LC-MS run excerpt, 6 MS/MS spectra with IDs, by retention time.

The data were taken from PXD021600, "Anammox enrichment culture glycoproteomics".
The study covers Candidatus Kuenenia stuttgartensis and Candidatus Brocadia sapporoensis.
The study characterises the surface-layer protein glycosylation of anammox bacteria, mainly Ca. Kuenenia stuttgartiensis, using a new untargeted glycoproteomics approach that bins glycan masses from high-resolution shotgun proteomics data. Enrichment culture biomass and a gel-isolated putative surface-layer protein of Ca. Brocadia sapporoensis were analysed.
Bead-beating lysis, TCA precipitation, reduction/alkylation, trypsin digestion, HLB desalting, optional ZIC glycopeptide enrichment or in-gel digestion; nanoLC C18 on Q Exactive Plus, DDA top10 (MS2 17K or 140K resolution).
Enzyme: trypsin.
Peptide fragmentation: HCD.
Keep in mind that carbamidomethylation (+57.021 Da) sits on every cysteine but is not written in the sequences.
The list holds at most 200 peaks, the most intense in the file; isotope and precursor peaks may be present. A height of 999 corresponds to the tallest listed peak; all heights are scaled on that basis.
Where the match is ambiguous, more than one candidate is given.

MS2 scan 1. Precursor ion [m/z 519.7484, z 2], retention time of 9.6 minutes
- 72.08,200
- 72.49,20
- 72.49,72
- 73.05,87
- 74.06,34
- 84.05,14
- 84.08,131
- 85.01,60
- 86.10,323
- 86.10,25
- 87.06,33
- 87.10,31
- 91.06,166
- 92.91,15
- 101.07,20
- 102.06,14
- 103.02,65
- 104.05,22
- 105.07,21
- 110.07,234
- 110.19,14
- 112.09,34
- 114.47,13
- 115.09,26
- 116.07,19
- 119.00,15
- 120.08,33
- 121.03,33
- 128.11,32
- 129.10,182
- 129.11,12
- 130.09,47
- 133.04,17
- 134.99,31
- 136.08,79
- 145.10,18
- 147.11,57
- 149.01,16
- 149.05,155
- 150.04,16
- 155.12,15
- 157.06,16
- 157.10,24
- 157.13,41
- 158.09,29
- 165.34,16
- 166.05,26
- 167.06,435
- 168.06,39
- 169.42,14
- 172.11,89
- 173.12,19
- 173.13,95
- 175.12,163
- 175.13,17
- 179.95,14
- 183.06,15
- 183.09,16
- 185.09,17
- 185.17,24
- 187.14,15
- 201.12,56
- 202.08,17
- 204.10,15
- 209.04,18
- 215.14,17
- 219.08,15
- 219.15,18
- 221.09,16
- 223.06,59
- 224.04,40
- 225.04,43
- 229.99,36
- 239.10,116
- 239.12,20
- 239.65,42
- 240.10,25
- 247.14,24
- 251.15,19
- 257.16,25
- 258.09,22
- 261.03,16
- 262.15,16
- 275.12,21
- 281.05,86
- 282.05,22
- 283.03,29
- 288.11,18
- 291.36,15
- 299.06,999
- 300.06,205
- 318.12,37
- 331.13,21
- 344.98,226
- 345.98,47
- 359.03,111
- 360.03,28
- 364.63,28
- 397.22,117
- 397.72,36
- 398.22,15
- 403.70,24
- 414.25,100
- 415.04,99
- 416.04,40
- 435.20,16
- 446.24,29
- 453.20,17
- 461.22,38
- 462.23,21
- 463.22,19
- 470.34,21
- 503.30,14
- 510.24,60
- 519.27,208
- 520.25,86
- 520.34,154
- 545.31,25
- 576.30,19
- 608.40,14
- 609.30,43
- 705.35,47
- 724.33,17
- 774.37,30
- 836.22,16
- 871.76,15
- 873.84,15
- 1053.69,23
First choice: VTNDVTM[Oxidation]SR 0.90
Error: +1.0 ppm; Precursor neutral mass: 1037.482 Da
Explained peaks: immonium V at 72.08, immonium T at 74.06, immonium N at 87.06, immonium M at 104.05, immonium R-NH3 at 112.09, y1-NH3 at 158.09, a2 at 173.13, y1 at 175.12, b2 at 201.12, y2 at 262.15, y4-CH4SO at 446.24, y4 at 510.24, y5-CH4SO at 545.31, y5 at 609.30, y6 at 724.33

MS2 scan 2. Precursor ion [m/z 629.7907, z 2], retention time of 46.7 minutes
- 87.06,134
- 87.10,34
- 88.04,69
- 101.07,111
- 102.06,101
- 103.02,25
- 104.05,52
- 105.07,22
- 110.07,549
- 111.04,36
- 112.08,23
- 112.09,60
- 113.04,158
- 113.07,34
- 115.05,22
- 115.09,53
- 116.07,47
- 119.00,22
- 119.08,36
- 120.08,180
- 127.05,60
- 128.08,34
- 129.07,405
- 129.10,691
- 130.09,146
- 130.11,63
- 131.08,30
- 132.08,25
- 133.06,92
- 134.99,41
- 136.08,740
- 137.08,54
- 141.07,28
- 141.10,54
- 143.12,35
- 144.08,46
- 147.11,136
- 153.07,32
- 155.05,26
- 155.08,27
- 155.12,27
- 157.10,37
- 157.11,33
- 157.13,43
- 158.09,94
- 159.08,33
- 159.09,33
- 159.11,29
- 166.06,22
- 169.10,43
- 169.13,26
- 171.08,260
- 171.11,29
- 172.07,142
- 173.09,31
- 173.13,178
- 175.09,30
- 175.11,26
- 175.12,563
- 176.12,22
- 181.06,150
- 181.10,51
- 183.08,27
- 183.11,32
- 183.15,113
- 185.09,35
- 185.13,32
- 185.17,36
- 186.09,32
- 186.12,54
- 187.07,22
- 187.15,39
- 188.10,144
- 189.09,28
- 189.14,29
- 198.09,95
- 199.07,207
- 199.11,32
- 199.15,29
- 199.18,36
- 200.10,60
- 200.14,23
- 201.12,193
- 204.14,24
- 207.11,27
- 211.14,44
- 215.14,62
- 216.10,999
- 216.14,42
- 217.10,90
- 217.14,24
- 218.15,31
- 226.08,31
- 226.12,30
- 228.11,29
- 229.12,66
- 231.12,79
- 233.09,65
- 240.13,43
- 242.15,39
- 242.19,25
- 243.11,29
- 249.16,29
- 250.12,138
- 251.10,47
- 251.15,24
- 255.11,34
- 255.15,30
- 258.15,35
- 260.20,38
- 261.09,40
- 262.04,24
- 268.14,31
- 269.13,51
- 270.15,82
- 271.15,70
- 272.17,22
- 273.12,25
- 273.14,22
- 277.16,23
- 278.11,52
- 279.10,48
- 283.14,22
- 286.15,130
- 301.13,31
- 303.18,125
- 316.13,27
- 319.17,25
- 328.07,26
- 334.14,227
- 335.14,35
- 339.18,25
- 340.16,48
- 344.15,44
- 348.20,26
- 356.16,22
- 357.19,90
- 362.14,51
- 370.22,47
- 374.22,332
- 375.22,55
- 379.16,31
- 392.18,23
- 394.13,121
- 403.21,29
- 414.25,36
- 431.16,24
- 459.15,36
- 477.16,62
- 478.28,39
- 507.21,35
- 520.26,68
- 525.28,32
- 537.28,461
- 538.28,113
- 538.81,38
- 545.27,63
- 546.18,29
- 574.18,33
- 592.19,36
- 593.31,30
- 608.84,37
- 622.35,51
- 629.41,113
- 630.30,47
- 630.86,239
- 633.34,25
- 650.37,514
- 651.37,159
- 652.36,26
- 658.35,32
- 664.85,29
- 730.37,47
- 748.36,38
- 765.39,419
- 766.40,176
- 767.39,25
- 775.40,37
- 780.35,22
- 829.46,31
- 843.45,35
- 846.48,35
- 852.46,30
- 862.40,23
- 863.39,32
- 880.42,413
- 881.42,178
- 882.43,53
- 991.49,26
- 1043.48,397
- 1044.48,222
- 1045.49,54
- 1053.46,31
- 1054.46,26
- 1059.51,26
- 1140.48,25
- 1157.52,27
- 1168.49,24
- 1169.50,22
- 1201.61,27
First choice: TNYDDLYAQR 0.99
Error: +3.4 ppm; Precursor neutral mass: 1257.567 Da
Explained peaks: immonium N at 87.06, immonium D at 88.04, immonium Q at 101.07, immonium R-NH3 at 112.09, immonium Y at 136.08, immonium Y iso1 at 137.08, y1-H2O at 157.11, y1-NH3 at 158.09, y1 at 175.12, y1 iso1 at 176.12, a2 at 188.10, b2-H2O at 198.09, b2-NH3 at 199.07, int. AQ at 200.10, int. DL-CO at 201.12, b2 at 216.10, b2 iso1 at 217.10, int. DL at 229.12, int. LY-CO at 249.16, int. NY-CO at 250.12, int. LY at 277.16, int. NY at 278.11, int. YD at 279.10, y2-NH3 at 286.15, y2 at 303.18, y3-NH3 at 357.19, b3-NH3 at 362.14, y3 at 374.22, y3 iso1 at 375.22, b3 at 379.16, int. DLY at 392.18, int. YDD at 394.13, b4-NH3 at 477.16, int. YDDL at 507.21, y4-NH3 at 520.26, y4 at 537.28, y4 iso1 at 538.28, b5-NH3 at 592.19, y5-NH3 at 633.34, y5 at 650.37, y5 iso1 at 651.37, y6-NH3 at 748.36, y6 at 765.39, y6 iso1 at 766.40, y7-H2O at 862.40, y7-NH3 at 863.39, y7 at 880.42, y7 iso1 at 881.42, y7 iso2 at 882.43, y8 at 1043.48, y8 iso1 at 1044.48, y8 iso2 at 1045.49

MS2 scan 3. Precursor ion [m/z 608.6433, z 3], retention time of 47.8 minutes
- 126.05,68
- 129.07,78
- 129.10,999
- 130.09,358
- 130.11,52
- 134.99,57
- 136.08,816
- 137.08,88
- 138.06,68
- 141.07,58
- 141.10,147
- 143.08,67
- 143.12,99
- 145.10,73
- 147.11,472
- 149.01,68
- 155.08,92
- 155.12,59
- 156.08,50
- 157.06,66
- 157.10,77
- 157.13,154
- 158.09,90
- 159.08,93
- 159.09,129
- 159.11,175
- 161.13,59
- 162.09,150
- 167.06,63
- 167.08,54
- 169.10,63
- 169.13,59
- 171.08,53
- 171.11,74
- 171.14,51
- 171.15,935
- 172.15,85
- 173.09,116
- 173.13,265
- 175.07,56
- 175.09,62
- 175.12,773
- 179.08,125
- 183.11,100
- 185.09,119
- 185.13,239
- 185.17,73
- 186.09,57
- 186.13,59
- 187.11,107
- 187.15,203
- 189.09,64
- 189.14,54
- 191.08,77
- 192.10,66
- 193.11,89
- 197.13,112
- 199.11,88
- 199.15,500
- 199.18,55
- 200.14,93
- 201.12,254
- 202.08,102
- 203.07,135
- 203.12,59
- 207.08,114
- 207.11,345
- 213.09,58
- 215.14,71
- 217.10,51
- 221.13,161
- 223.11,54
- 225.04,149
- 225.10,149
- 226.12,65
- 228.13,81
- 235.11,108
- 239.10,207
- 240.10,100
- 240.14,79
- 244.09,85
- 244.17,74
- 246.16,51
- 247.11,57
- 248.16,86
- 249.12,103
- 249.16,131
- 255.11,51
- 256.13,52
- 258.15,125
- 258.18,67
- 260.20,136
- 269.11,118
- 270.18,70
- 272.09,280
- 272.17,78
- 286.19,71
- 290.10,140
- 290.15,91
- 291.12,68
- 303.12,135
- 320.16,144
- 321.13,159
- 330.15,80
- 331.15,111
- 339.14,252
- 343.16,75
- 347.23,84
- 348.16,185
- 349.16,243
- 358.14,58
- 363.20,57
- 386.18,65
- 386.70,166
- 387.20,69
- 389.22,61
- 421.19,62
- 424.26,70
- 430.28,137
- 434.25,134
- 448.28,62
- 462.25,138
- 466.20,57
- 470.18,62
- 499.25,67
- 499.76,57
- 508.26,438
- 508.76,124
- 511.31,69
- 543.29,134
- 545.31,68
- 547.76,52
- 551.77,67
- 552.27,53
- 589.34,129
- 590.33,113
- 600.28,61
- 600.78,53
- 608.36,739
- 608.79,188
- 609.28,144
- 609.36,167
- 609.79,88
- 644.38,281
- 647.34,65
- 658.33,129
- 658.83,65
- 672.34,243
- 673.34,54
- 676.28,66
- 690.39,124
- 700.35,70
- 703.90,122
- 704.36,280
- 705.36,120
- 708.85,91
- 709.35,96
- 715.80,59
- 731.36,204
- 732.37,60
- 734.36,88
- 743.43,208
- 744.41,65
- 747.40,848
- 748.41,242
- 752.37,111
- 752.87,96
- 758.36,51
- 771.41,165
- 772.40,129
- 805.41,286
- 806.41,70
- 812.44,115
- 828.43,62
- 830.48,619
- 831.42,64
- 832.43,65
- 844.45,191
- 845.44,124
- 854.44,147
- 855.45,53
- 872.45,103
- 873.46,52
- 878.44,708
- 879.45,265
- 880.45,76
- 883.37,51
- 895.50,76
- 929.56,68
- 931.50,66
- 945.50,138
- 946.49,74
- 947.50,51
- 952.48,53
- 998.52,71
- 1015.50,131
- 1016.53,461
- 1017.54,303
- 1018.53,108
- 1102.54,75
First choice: LRDETGVTFTGGQDSLK 0.90
Error: +1.1 ppm; Precursor neutral mass: 1822.908 Da
Explained peaks: y1-H2O at 129.10, y1-NH3 at 130.09, y1-H2O iso1 at 130.11, y1 at 147.11, b4-NH3(2+) at 249.12, y2 at 260.20, y3 at 347.23, y6 at 647.34, b6 at 672.34, b6 iso1 at 673.34, y7 at 704.36, y7 iso1 at 705.36, b7 at 771.41, y8 at 805.41, y8 iso1 at 806.41, a8 at 844.45, b8-H2O at 854.44, b8-H2O iso1 at 855.45, b8 at 872.45, b8 iso1 at 873.46, y9 at 952.48

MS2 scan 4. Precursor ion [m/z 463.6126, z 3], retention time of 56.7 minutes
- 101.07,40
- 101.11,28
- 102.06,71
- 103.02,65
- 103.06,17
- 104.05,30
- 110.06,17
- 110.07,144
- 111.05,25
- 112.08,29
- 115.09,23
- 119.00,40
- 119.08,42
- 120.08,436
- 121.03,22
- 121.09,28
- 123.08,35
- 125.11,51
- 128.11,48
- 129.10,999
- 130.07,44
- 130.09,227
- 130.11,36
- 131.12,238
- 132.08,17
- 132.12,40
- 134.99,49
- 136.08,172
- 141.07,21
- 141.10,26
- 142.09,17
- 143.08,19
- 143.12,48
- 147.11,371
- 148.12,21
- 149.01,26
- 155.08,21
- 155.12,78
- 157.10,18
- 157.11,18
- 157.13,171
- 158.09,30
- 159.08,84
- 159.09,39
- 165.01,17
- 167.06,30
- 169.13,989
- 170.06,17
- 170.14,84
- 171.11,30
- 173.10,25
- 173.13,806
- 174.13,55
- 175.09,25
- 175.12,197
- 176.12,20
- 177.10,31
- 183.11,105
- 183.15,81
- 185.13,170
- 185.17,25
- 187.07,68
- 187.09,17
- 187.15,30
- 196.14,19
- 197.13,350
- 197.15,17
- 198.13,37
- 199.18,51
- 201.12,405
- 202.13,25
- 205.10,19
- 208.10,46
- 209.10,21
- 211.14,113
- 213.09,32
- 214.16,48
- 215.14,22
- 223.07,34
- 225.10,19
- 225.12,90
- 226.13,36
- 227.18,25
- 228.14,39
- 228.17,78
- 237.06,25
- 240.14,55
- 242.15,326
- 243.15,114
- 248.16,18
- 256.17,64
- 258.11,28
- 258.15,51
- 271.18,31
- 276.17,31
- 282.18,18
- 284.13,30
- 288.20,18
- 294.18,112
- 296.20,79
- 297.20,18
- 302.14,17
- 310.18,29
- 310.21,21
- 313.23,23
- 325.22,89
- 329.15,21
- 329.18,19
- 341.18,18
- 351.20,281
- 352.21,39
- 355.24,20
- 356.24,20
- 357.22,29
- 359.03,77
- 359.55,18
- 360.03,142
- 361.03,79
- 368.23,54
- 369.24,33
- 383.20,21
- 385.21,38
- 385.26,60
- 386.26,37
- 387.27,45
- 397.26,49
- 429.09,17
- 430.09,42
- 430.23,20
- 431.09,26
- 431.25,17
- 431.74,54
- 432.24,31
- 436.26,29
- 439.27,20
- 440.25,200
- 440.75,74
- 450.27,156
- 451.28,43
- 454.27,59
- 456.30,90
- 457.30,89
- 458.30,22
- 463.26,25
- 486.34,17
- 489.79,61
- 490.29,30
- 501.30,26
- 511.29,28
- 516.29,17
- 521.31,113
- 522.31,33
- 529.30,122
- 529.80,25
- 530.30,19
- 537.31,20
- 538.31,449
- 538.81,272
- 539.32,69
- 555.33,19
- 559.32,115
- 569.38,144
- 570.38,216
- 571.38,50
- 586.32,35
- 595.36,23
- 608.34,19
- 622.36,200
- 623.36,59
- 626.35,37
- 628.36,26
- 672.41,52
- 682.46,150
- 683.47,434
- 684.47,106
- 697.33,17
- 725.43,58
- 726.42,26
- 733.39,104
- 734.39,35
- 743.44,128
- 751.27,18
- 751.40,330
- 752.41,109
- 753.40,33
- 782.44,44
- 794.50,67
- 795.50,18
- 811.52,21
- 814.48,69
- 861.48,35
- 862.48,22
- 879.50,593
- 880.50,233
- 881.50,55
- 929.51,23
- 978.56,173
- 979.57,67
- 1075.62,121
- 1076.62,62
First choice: LSIPVKETAVGFK 0.99
Error: +6.1 ppm; Precursor neutral mass: 1387.816 Da
Explained peaks: immonium K at 101.11, immonium E at 102.06, immonium F at 120.08, immonium F iso1 at 121.09, y1-H2O at 129.10, y1-NH3 at 130.09, y1-H2O iso1 at 130.11, int. AV-CO at 143.12, y1 at 147.11, y1 iso1 at 148.12, int. VG at 157.10, int. PV-CO at 169.13, int. PV-CO iso1 at 170.14, int. AV at 171.11, a2 at 173.13, a2 iso1 at 174.13, int. GF-CO at 177.10, b2-H2O at 183.11, int. IP-CO at 183.15, int. PV at 197.13, int. PV iso1 at 198.13, b2 at 201.12, b2 iso1 at 202.13, int. GF at 205.10, int. IP at 211.14, int. AVG at 228.14, int. VK at 228.17, int. KE-H2O at 240.14, int. KE at 258.15, y2-H2O at 276.17, int. ETA-H2O at 284.13, y2 at 294.18, b3-H2O at 296.20, b3-H2O iso1 at 297.20, int. ETA at 302.14, int. IPV at 310.21, int. PVK at 325.22, int. TAVG at 329.18, y3 at 351.20, y3 iso1 at 352.21, int. VKE at 357.22, int. KETA at 430.23, y8-H2O(2+) at 431.25, y8-NH3(2+) at 431.74, y8-NH3(2+) iso1 at 432.24, y8(2+) at 440.25, y8(2+) iso1 at 440.75, y4 at 450.27, y4 iso1 at 451.28, int. PVKE at 454.27, y9(2+) at 489.79, y9(2+) iso1 at 490.29, y5 at 521.31, y5 iso1 at 522.31, y10(2+) at 538.31, y10(2+) iso1 at 538.81, y10(2+) iso2 at 539.32, y6 at 622.36, y6 iso1 at 623.36, int. PVKETA at 626.35, y7-H2O at 733.39, y7 at 751.40, y7 iso1 at 752.41, y7 iso2 at 753.40, y8 at 879.50, y8 iso1 at 880.50, y8 iso2 at 881.50, y9 at 978.56, y9 iso1 at 979.57, y10 at 1075.62, y10 iso1 at 1076.62

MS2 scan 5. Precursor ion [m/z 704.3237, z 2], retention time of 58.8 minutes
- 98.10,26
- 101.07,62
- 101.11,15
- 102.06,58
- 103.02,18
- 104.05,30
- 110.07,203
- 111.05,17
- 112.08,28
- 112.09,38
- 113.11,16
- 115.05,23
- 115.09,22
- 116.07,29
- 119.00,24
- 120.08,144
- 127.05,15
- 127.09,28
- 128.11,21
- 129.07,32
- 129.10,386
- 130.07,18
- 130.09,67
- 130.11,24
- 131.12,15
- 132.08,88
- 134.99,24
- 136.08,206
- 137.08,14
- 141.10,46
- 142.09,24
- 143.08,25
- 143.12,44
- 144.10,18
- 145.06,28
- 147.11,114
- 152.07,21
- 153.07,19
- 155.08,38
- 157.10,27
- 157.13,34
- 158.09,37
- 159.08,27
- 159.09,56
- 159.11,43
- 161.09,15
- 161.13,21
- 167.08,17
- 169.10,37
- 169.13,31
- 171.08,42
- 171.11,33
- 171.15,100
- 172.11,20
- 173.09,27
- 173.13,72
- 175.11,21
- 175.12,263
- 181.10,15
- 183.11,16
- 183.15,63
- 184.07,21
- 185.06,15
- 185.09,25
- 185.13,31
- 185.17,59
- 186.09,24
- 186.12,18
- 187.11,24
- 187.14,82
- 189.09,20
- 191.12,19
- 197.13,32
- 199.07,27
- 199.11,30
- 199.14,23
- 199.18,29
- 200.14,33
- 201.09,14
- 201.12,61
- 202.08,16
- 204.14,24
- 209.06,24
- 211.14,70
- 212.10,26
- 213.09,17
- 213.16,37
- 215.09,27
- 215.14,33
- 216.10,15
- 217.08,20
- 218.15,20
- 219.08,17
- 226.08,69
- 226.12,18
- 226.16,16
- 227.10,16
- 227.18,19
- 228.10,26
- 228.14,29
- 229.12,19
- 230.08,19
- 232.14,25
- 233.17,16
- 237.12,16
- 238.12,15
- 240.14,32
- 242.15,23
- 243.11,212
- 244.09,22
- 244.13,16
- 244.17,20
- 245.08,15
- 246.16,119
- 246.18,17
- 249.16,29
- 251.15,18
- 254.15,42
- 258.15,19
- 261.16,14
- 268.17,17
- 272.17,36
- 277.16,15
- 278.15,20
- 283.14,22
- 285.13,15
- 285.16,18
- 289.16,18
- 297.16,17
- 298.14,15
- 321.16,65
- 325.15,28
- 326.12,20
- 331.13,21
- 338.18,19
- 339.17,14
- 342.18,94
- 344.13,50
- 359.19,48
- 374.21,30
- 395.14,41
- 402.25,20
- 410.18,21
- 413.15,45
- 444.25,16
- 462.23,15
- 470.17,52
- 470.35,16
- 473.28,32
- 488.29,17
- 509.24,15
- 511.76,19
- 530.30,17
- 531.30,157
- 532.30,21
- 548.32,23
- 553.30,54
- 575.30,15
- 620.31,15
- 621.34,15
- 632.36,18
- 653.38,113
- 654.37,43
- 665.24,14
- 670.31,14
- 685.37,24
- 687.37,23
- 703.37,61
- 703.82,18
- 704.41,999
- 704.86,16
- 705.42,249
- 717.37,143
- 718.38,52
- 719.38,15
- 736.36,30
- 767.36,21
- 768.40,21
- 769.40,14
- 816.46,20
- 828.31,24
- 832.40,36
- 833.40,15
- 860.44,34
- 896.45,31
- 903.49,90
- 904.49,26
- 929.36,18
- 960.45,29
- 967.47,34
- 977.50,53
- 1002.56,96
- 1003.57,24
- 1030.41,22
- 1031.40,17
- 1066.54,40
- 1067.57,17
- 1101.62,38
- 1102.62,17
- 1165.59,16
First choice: CVTSGADPM[Oxidation]ALNR 0.90
Error: +3.3 ppm; Precursor neutral mass: 1406.633 Da
Explained peaks: immonium M at 104.05, immonium R-NH3 at 112.09, y1-NH3 at 158.09, y1 at 175.12, y2 at 289.16, y6(2+) at 359.19, y3 at 402.25, y4 at 473.28, y5 at 620.31, y6-CH4SO at 653.38, y6 at 717.37, y6 iso1 at 718.38, y7-CH4SO at 768.40, y7 at 832.40, y7 iso1 at 833.40, y9 at 960.45

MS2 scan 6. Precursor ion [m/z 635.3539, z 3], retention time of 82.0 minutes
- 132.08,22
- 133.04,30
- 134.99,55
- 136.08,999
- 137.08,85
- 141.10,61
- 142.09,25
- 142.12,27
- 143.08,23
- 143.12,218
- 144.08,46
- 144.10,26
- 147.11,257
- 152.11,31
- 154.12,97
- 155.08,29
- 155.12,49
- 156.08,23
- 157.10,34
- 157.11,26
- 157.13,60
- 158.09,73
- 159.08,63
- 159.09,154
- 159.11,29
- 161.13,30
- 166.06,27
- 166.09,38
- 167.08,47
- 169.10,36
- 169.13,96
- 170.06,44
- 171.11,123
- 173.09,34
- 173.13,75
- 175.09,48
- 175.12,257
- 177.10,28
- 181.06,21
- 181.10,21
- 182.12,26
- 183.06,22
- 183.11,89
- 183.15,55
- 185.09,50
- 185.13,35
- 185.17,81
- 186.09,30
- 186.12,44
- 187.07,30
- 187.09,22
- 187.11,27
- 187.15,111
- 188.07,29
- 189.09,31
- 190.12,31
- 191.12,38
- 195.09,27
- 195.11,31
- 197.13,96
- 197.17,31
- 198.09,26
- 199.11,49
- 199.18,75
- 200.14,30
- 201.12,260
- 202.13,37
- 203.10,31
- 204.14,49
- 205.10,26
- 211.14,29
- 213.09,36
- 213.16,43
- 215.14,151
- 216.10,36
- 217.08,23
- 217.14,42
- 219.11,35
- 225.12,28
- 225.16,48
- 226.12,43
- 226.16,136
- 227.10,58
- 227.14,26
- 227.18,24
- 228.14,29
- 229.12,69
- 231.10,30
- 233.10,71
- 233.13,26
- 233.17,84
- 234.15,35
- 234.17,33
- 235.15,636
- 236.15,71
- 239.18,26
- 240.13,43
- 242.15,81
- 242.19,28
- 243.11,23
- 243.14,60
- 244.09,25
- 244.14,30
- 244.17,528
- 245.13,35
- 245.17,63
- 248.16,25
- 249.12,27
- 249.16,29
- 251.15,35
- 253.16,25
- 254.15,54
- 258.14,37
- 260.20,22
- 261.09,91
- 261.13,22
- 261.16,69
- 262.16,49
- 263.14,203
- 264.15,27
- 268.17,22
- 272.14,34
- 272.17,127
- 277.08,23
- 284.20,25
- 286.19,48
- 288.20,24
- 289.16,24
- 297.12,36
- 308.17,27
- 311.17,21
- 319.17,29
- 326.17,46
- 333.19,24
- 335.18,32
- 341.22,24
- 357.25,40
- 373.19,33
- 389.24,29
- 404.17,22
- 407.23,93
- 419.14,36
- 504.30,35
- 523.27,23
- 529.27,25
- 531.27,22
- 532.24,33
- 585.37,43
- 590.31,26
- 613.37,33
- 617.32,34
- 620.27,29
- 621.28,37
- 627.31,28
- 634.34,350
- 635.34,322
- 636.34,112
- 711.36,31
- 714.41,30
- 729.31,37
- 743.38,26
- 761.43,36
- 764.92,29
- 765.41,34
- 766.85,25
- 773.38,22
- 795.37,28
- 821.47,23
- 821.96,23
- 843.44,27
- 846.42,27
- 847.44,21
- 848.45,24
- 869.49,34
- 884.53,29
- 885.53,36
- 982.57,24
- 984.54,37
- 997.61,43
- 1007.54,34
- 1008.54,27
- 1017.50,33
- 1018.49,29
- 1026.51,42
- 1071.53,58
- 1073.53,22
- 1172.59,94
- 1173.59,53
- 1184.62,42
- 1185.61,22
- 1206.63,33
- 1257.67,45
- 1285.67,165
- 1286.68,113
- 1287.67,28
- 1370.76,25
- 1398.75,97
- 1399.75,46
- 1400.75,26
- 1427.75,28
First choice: YVLTSDDILLREEIPK 0.90
Error: +5.1 ppm; Precursor neutral mass: 1903.040 Da
Explained peaks: immonium Y at 136.08, immonium Y iso1 at 137.08, y1 at 147.11, y2-H2O at 226.16, y2-NH3 at 227.14, a2 at 235.15, a2 iso1 at 236.15, y2 at 244.17, b2-H2O at 245.13, y2 iso1 at 245.17, b2 at 263.14, b2 iso1 at 264.15, y5(2+) at 308.17, y3 at 357.25, int. TSDD at 419.14, y10(2+) at 613.37, y13(2+) at 764.92, y7 at 884.53, y8 at 997.61